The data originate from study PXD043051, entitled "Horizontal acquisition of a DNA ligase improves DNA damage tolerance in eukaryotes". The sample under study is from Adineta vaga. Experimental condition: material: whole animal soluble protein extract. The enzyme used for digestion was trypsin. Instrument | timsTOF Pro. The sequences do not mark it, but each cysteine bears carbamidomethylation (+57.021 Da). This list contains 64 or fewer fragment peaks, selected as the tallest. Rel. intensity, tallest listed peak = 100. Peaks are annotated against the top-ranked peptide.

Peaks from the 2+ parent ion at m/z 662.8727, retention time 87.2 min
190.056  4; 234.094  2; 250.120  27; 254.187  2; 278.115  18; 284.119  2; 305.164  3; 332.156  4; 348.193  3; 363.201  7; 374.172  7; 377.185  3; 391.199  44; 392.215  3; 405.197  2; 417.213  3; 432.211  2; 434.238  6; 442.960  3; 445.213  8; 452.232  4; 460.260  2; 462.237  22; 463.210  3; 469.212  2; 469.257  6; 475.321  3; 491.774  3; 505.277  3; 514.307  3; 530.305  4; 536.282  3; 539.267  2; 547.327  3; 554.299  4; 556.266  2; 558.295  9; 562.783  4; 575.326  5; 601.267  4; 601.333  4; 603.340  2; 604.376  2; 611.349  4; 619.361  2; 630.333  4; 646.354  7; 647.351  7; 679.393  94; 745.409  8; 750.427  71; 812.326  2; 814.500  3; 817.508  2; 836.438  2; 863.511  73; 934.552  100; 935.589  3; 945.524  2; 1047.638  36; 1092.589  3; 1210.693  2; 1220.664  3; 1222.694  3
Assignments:
250.120	a2
278.115	b2
305.164	y2-NH3
348.193	internal YLA
363.201	a3
374.172	b3-NH3
391.199	b3
434.238	a4
445.213	b4-NH3
452.232	y3-NH3
462.237	b4
469.257	y3
547.327	a5
558.295	b5-NH3
575.326	b5
646.354	b6
679.393	y5
750.427	y6
863.511	y7
934.552	y8
1047.638	y9
1210.693	y10
Proposed sequence: NYLALAPIFFR
Assignment confidence: firm, 99%
Other possibilities: none in contention
Mods: none
Theoretical neutral mass: 1323.7339 Da
Precursor mass error: -2.3 ppm
Intensity explained: 81%
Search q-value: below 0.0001
Order not fixed by the main ion series: P7-I8, F9-R11